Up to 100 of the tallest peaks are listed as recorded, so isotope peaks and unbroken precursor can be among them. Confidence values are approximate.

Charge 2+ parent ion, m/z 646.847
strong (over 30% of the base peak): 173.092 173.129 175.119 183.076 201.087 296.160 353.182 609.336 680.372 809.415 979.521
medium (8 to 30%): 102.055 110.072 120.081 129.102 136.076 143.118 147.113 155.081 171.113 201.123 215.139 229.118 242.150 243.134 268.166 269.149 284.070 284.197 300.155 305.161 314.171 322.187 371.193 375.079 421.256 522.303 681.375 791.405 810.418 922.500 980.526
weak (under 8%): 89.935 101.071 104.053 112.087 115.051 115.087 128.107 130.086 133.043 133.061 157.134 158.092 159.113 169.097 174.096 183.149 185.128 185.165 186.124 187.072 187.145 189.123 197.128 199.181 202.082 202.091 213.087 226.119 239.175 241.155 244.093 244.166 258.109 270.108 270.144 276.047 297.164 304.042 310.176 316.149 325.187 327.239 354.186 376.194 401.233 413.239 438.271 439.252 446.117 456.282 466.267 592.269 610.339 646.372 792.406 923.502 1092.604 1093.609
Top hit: EALGLEASTVFR (99%)
Modified residues: none
Elemental formula: C57H93N15O19
Calculated monoisotopic mass: 1291.6772 Da
Explained intensity: 74%
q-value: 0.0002
From protein: Aconitate hydratase B (acnB, A0AAW4BFE4)
Order taken from the database: E1-A2
Ions assigned: 102.055 a1, 112.087 immonium R-NH3, 120.081 immonium F, 143.118 internal-LG-CO, 157.134 internal-AL-CO, 158.092 y1-NH3, 171.113 internal-LG, 173.092 a2, 173.129 internal-TV-CO, 174.096 a2 isotope, 175.119 y1, 183.076 b2-H2O, 185.128 internal-AL, 201.087 b2, 201.123 internal-TV, 202.091 b2 isotope, 215.139 internal-LE-CO, 242.150 internal-ALG, 243.134 internal-LE, 284.197 internal-LGL, 296.160 b3-H2O, 297.164 b3-H2O isotope, 300.155 internal-GLE, 305.161 y2-NH3, 314.171 b3, 322.187 y2, 353.182 b4-H2O, 354.186 b4-H2O isotope, 371.193 b4, 413.239 internal-LGLE, 421.256 y3, 466.267 b5-H2O, 522.303 y4, 609.336 y5, 610.339 y5 isotope, 680.372 y6, 681.375 y6 isotope, 791.405 y7-H2O, 792.406 y7-H2O isotope, 809.415 y7, 810.418 y7 isotope, 922.500 y8, 923.502 y8 isotope, 979.521 y9, 980.526 y9 isotope, 1092.604 y10, 1093.609 y10 isotope

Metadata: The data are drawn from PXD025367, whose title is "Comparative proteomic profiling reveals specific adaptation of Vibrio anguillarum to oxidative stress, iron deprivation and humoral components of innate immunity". Sample from Vibrio anguillarum. The proteins underwent trypsin digestion. Fragment spectra were generated by HCD and measured on Q Exactive.